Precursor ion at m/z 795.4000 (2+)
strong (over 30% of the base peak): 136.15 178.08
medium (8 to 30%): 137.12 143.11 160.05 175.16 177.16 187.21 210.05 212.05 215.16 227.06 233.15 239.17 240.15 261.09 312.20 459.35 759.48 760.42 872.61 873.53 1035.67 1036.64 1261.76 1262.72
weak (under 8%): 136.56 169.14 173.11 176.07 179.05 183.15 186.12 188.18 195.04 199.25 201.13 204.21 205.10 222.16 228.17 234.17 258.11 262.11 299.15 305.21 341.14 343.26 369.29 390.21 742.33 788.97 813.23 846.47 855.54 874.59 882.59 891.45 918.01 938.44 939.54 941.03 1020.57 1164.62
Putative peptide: TLNPEYLGQDGVQR, very high
Chemical formula: C68H108N20O24 | Calculated monoisotopic mass: 1588.7845 Da | Error: +0.6 ppm | Backbone bonds with an ion: 8 of 13 | Precursor neutral mass: 1588.785 Da | Order not fixed by the main ion series: T1-L2, G8-D10, G11-Q13
Assignments:
136.15,immonium Y
175.16,y(1)
187.21,a(2)
215.16,b(2)
312.20,b(3)-17
459.35,y(4)
759.48,y(7)
760.42,y(7) iso1
855.54,y(8)-17
872.61,y(8)
873.53,y(8) iso1
1035.67,y(9)
1036.64,y(9) iso1
1164.62,y(10)
1261.76,y(11)
1262.72,y(11) iso1

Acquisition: The protease used was trypsin. For these spectra the fragmentation method was HCD. Fragment masses are of low resolution, good to about 0.5 m/z.